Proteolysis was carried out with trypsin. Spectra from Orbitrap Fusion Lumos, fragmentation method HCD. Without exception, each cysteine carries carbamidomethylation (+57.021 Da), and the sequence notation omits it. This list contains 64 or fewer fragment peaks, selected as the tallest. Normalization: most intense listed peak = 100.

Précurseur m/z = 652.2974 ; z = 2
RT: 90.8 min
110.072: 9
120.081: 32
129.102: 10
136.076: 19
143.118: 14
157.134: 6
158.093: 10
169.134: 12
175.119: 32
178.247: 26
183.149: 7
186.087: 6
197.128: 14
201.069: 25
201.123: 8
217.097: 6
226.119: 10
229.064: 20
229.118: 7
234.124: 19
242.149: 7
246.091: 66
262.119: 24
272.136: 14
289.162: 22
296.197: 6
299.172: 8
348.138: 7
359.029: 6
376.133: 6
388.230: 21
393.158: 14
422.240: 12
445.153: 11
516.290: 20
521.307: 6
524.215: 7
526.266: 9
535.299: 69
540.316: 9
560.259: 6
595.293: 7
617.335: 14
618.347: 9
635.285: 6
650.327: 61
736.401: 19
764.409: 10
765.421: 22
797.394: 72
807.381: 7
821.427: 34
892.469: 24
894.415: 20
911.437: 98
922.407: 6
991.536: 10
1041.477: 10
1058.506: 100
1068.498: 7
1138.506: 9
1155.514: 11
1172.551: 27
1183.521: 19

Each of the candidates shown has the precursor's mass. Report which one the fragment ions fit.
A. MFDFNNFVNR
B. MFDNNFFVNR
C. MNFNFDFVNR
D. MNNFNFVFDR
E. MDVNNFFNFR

C. Ion types: b and y; matched: 5 for A, 5 for B, 11 for C, 5 for D and 2 for E.

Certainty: 0.99
Ions assigned:
175.119,y(1)
289.162,y(2)
388.230,y(3)
535.299,y(4)
650.327,y(5)
797.394,y(6)
911.437,y(7)
1058.506,y(8)
1172.551,y(9)
246.091,b(2)
393.158,b(3)
158.093,y(1)-NH3
272.136,y(2)-NH3
894.415,y(7)-NH3
1041.477,y(8)-NH3
1155.514,y(9)-NH3
229.064,b(2)-NH3
376.133,b(3)-NH3
234.124,internal NF-CO
262.119,internal NF
524.215,internal FNFD
120.081,imm. F